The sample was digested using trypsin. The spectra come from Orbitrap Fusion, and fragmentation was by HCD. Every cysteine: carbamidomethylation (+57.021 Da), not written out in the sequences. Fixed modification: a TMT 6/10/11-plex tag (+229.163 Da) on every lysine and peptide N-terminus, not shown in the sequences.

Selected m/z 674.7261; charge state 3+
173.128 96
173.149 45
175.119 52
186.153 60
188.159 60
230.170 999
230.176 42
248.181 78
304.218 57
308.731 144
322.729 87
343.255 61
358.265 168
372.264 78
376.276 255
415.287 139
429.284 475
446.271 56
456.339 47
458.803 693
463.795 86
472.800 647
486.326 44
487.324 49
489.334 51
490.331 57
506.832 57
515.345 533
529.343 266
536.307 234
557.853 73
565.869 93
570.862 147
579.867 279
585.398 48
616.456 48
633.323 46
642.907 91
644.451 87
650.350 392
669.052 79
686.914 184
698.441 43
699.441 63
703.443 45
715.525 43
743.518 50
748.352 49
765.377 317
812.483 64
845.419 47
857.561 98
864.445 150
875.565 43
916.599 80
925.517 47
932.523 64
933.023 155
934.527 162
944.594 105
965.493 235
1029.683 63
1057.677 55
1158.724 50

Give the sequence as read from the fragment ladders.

A precursor at m/z 674.7261 with charge 3+ means a neutral mass of 2021.156 Da.

For the y series, read from the C-terminus and start from water plus a proton (19.018):
y1 376.276: +357.258 = K(+229.16)
y2 536.307: +160.031 = C(+57.02)
y3 650.350: +114.043 = N
y4 765.377: +115.027 = D
y5 864.445: +99.068 = V
y6 965.493: +101.048 = T
Interval from the last y ion to the full peptide (MH+): 1056.67 = a gap of unknown composition

Reading the b ions from the N-terminus, with a proton (1.007) as the start:
b2 644.451: +643.444 = perhaps G + K(+229.16), after taking off the terminal +229.16 (order unknown)
b3 743.518: +99.067 = V
b4 857.561: +114.043 = N
b5 944.594: +87.033 = S
b6 1057.677: +113.083 = L/I
b7 1158.724: +101.047 = T

Result: [643.444 Da]VNSLTVDNCK, incomplete where a mass is shown. I and L are not distinguished.

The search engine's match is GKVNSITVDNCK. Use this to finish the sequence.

[+229.1629]-GK[+229.1629] weighs 643.442, for the gap of 643.444.
Whole peptide: calculated 2021.155 Da, measured 2021.156.

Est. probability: 0.99
Fragment assignments: 230.170 (intact tag), 322.729 (b2 2+), 358.265 (y1-H2O), 372.264 (b3 2+), 376.276 (y1), 429.284 (b4 2+), 463.795 (b5-H2O 2+), 472.800 (b5 2+), 529.343 (b6 2+), 536.307 (y2), 570.862 (b7-H2O 2+), 579.867 (b7 2+), 616.456 (a2), 633.323 (y3-NH3), 644.451 (b2), 650.350 (y3), 669.052 (p-NH3 3+), 686.914 (b9 2+), 715.525 (a3), 743.518 (b3), 748.352 (y4-NH3), 765.377 (y4), 857.561 (b4), 864.445 (y5), 916.599 (a5), 944.594 (b5), 965.493 (y6), 1029.683 (a6), 1057.677 (b6), 1158.724 (b7)